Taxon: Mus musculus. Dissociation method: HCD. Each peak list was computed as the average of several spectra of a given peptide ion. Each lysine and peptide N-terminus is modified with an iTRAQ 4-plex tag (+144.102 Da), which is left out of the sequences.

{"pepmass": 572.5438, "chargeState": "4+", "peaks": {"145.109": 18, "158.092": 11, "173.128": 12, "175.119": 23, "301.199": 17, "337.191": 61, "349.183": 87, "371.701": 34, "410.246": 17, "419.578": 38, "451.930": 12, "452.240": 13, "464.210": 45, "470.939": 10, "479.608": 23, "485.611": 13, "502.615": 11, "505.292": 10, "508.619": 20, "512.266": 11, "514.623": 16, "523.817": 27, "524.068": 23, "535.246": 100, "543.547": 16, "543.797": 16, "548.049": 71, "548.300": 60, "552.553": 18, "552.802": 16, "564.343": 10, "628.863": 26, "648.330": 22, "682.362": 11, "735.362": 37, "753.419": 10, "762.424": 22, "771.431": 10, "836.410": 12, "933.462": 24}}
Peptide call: LSRGDS[Phospho]LKEPTSIADSSR
ID confidence: high, 90%
Other candidates: LS[Phospho]RGDSLKEPTSIADSSR, very low, 5%
These differ only in where the modification sits.
Modifications: phosphorylation on S6 | Chemical formula: C86[13C]6H160N27[15N]2O36P | Matched intensity: 64% | Bond coverage: 9 of 17 | Protein: Palmitoyltransferase ZDHHC5 (Zdhhc5, Q8VDZ4) | Location: 375-392 | Species: Mus musculus
What each peak is, taking the likeliest candidate:
| m/z | ion |
|---|---|
| 175.119 | y_1 |
| 349.183 | y_3 |
| 464.210 | y_4 |
| 535.246 | y_5 |
| 648.330 | y_6 |
| 735.362 | y_7 |
| 836.410 | y_8 |
| 933.462 | y_9 |
| 337.191 | b_5++ |
| 452.240 | b_9+++ |
| 158.092 | y_1-NH3 |
| 371.701 | b_6-H3PO4++ |
| 564.343 | b_8-H3PO4++ |
| 628.863 | b_9-H3PO4++ |
| 771.431 | b_12-H3PO4++ |
| 548.049 | precursor-H3PO4++++ |
| 145.109 | intact tag |
| 548.300 | precursor-H3PO4++++ M+1 |